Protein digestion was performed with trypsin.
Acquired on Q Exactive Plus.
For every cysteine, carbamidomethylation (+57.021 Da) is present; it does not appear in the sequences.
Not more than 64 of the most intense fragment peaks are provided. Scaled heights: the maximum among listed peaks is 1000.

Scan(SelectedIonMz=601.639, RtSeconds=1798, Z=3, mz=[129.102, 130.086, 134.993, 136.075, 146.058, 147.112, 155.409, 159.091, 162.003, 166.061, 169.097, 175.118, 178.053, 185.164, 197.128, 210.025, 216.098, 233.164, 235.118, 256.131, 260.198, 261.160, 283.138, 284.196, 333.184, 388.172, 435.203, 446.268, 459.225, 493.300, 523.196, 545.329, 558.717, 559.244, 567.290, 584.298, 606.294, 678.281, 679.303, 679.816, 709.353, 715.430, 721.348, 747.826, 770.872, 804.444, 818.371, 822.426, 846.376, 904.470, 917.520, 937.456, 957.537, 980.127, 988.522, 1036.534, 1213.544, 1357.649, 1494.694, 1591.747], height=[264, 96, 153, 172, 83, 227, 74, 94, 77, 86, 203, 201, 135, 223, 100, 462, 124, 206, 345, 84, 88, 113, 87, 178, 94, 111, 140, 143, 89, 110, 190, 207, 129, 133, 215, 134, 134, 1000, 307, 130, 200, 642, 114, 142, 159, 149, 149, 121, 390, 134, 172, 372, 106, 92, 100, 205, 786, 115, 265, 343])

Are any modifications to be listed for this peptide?
No modification to report.

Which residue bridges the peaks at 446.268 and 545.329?
Between the peaks lies a gap of 99.061, matching valine (V), for which the residue mass is 99.068.

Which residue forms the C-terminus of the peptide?
Lysine [K].

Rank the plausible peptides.
RYDQDPANQGIVDALK
Estimated confidence: 99%

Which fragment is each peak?
y1-H2O (129.102), y1-NH3 (130.086), Y immonium (136.075), y1 (147.112), y2 (260.198), PAN internal (283.138), b6++ (388.172), b3 (435.203), y4 (446.268), y5 (545.329), b5 (678.281), y7 (715.430), b7 (846.376), y9 (957.537), b12 (1357.649)